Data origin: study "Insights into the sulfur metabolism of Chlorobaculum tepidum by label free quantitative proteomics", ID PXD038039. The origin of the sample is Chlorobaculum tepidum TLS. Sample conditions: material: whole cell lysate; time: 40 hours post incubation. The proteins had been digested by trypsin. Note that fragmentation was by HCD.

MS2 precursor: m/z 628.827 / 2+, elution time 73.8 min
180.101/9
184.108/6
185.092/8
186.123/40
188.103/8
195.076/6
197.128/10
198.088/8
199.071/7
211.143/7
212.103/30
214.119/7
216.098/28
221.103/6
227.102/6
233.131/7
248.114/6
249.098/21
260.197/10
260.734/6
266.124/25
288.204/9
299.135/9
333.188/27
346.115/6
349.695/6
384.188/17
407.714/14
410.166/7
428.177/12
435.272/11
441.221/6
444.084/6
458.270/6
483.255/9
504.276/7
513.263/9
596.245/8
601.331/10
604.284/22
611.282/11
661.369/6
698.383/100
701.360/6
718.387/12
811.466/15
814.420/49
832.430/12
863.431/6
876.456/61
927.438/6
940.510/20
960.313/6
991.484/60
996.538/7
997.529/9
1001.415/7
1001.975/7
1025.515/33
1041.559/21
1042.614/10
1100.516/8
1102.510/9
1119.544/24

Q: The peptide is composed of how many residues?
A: Length: 11 residues.

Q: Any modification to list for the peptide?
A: No, none.

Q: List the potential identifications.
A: NTTEIPPSELR
Match confidence: 0.99
Runners-up: -

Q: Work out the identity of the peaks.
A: a2 188.10; b2-H2O 198.09; b2-NH3 199.07; b2 216.10; y2 288.20; b3-H2O 299.14; y6++ 349.70; b4-H2O 428.18; y4 504.28; y5 601.33; y6 698.38; y7 811.47; y8 940.51; y9 1041.56

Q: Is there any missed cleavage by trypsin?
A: No.

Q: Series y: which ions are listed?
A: y2, y4, y5, y6, y7, y8 and y9.

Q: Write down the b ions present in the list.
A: b2.